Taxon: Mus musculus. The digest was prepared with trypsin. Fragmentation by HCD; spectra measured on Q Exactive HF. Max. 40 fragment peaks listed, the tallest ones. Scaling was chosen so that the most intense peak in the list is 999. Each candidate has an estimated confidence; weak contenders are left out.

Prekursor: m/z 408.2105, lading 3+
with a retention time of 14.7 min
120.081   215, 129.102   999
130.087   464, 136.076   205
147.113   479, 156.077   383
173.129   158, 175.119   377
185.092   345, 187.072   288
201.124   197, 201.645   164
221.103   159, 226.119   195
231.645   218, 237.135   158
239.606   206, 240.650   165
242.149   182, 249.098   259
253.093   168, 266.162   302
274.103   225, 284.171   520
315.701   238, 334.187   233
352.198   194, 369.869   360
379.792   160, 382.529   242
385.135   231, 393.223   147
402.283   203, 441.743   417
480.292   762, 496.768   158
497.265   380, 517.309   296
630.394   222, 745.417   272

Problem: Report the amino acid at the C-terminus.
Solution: Lysine (K).

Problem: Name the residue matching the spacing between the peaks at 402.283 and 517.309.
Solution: That is a gap of 115.026, so it matches aspartate (D) (residue mass 115.027).

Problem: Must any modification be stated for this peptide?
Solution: Modifications to report: none.

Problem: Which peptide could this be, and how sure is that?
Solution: DPQHDLDRVK 99%

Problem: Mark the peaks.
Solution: [(129.102, "y1-H2O"), (130.087, "y1-NH3"), (147.113, "y1"), (185.092, "a2"), (201.645, "y3++"), (239.606, "b4++"), (315.701, "y5++"), (369.869, "y9+++"), (402.283, "y3"), (441.743, "y7++"), (496.768, "y8-H2O++"), (517.309, "y4"), (630.394, "y5"), (745.417, "y6")]